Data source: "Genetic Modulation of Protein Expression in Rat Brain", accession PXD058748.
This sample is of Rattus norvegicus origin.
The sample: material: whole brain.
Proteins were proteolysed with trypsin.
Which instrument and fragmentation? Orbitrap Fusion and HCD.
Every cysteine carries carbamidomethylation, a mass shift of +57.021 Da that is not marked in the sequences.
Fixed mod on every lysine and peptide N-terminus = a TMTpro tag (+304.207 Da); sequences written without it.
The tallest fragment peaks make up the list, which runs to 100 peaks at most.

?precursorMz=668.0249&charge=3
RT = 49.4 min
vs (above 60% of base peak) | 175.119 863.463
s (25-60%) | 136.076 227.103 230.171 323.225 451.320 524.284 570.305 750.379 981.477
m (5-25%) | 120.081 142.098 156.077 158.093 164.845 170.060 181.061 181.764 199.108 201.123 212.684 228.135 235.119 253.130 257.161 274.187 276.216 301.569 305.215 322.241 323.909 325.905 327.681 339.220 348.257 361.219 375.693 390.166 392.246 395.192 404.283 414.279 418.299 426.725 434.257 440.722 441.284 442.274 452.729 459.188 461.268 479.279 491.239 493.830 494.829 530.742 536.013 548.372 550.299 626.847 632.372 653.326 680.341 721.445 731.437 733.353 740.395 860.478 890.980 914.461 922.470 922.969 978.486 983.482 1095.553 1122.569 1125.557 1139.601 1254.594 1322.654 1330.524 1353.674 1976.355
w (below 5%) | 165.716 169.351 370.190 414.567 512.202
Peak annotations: y1 at 175.119 | y2 at 274.187 | y3 at 361.219 | y4 at 524.284 | y5 at 653.326 | y6 at 750.379 | y6^2 at 375.693 | y7 at 863.463 | y8 at 978.486 | y9 at 1125.557 | y10 at 1254.594 | y11 at 1353.674 | b1 at 392.246 | b7 at 1139.601 | b7^2 at 570.305 | b8^2 at 626.847 | y1-NH3 at 158.093 | y2-NH3 at 257.161 | y6-NH3 at 733.353 | b3-NH3 at 632.372 | b4-NH3 at 731.437 | b5-NH3 at 860.478 | b7-NH3 at 1122.569 | int PE-CO at 199.108 | int PE at 227.103 | int PEY at 390.166 | immonium F at 120.081 | immonium Y at 136.076 | tag ion at 305.215
Proposed sequence: STRVEFDLPEYSVR (prob. 99%)
Formula: C83[13C]7H141N21[15N]2O28
Calculated monoisotopic mass: 2001.0492 Da
Backbone bonds with an ion: 12 of 13
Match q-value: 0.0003
From protein: Sorting nexin-30 (Snx30, A0A0G2JUF2)
Organism: Rattus norvegicus
Precursor neutral mass: 2001.053 Da